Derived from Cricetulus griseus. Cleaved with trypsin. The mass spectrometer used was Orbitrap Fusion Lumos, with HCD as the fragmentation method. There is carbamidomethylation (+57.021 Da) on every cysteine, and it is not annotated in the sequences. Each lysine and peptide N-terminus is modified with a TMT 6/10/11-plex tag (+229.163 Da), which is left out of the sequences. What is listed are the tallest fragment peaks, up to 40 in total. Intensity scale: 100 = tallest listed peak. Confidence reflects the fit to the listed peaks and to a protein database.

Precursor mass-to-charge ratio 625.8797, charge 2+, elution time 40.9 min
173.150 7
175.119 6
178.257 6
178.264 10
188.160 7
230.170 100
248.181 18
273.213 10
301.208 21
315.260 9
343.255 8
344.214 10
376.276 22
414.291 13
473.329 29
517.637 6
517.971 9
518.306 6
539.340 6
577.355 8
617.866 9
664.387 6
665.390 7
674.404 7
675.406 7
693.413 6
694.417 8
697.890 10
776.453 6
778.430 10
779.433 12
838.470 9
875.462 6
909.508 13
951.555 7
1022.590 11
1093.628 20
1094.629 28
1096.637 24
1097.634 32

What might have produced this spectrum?
ALYSNPK (prob. 99%)

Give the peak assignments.
230.170: tag ion, 473.329: y2, 376.276: y1, 301.208: b1, 414.291: b2, 273.213: a1, 778.430: b5, 577.355: b3, 674.404: y4, 664.387: b4